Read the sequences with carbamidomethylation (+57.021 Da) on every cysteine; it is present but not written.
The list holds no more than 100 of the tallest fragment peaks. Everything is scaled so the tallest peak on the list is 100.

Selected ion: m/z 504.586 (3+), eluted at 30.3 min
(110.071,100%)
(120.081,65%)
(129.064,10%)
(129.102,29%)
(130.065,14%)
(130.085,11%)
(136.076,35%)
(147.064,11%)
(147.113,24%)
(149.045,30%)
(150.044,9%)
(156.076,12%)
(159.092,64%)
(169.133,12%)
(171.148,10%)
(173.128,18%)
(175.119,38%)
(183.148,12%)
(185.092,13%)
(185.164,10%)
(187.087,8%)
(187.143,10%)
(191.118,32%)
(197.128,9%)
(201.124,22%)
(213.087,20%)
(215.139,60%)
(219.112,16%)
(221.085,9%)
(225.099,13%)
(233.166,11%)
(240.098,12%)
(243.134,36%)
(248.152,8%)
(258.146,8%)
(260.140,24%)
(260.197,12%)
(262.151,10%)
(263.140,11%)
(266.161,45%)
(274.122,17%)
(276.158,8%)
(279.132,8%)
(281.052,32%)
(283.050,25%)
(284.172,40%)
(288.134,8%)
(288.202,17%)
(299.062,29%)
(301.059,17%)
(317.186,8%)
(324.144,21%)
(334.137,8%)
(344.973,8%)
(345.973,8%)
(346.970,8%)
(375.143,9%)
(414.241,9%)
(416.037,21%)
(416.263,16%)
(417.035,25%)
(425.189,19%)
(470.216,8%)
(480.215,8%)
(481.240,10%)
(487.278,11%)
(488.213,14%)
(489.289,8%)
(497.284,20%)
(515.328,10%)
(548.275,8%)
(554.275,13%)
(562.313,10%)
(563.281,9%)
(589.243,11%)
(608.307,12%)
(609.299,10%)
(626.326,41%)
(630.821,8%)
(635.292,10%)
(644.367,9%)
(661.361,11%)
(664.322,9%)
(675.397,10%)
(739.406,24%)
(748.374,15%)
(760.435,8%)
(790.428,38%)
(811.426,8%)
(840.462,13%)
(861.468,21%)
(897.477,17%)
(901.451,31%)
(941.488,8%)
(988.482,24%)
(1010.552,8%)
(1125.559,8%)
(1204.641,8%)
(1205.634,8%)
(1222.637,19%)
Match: VTWHSPCEVLQR (confident, 99%)
Modifications: only the fixed ones
Monoisotopic mass: 1510.7351 Da
Share of listed intensity explained: 20%
Backbone bonds with an ion: 8 of 11
From protein: Malonyl-CoA decarboxylase, mitochondrial (MLYCD, A5PJC5)
Protein's organism: Bos taurus
Residues the ladder does not order: V1-T2, P6-C7, L10-Q11
Explained peaks: 110.07 is imm. H; 159.09 is imm. W; 175.12 is y1; 901.45 is y7; 988.48 is y8; 201.12 is b2; 173.13 is a2; 416.26 is y3; 554.28 is y9-H2O^2; 515.33 is y4; 644.37 is y5; 563.28 is y9^2; 1125.56 is y9

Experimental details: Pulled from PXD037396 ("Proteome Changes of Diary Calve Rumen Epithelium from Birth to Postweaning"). The sample derives from Bos taurus. The sample: strain: Holstein; material: rumen epithelium. The peptides result from digestion with trypsin. Instrument used: Q Exactive HF. Fragmentation used: HCD.